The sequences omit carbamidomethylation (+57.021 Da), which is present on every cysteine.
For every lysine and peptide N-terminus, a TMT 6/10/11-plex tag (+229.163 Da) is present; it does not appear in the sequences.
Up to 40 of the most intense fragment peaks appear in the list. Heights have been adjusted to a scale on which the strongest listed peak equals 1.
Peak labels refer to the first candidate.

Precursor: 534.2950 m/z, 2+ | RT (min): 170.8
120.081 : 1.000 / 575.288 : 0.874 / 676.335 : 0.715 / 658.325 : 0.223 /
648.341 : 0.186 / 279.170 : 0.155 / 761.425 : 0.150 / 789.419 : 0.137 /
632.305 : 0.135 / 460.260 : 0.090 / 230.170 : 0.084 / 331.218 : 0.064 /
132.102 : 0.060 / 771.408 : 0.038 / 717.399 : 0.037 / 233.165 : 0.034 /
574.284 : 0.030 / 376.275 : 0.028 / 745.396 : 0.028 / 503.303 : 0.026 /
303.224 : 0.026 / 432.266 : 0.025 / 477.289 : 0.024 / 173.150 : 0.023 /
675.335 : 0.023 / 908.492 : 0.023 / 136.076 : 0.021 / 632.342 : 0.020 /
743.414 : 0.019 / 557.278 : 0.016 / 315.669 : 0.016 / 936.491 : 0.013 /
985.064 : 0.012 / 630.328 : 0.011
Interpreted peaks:
132.102	y1
279.170	y2
331.218	b1
460.260	b2
575.288	b3
676.335	b4
789.419	b5
936.491	b6
557.278	b3-H2O
658.325	b4-H2O
771.408	b5-H2O
303.224	a1
432.266	a2
648.341	a4
761.425	a5
908.492	a6
120.081	F immonium
230.170	intact tag
Ranked matches:
- TEDTIFL (99%)
Modified residues: only the fixed ones
Bond coverage: 6 of 6
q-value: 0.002

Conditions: Sample species: Homo sapiens. The protease used was trypsin. The instrument was Q Exactive, and the fragmentation method was HCD.